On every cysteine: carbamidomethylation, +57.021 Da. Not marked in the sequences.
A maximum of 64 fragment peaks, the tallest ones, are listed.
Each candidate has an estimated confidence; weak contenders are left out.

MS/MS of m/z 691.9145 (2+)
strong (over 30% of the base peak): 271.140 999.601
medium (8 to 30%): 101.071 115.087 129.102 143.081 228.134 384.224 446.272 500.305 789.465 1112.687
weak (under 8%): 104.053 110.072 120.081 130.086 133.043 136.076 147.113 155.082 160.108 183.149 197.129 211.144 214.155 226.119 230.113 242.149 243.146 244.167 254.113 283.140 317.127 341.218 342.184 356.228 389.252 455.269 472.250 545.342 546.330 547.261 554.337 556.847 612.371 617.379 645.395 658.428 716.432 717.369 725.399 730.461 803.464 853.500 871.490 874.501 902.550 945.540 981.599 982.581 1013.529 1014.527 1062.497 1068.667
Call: [+43.0058]-VQIPIMLVGNKK
Conf.: very high, 99%
PTMs: carbamylation on the N-terminus | Formula: C62H111N17O16S | Calculated mass: 1381.8115 Da | Precursor error: +2.1 ppm | Cleavages seen: 10 of 11 | Taxon: Homo sapiens | Neutral mass: 1381.814 Da
Marked peaks: {"Q immonium": 101.07, "M immonium": 104.05, "a(1)": 115.09, "y(1)-H2O": 129.10, "y(1)-NH3": 130.09, "b(1)": 143.08, "y(1)": 147.11, "int IP-CO": 183.15, "int IP": 211.14, "int QI-CO": 214.16, "int QI": 242.15, "a(2)": 243.15, "b(2)-NH3": 254.11, "b(2)": 271.14, "int PIM": 342.18, "a(3)": 356.23, "b(3)": 384.22, "y(3)": 389.25, "y(4)": 446.27, "int IPIM": 455.27, "y(9)++": 500.31, "y(5)": 545.34, "int PIMLV": 554.34, "y(10)++": 556.85, "y(6)": 658.43, "b(6)": 725.40, "y(7)": 789.47, "y(8)": 902.55, "y(9)-NH3": 982.58, "y(9)": 999.60, "y(10)": 1112.69}

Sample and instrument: Species of origin: Homo sapiens. Sample conditions: material: cell line; strain: KURAMOCHI. Proteins were proteolysed with trypsin. Tandem mass spectra were obtained by HCD.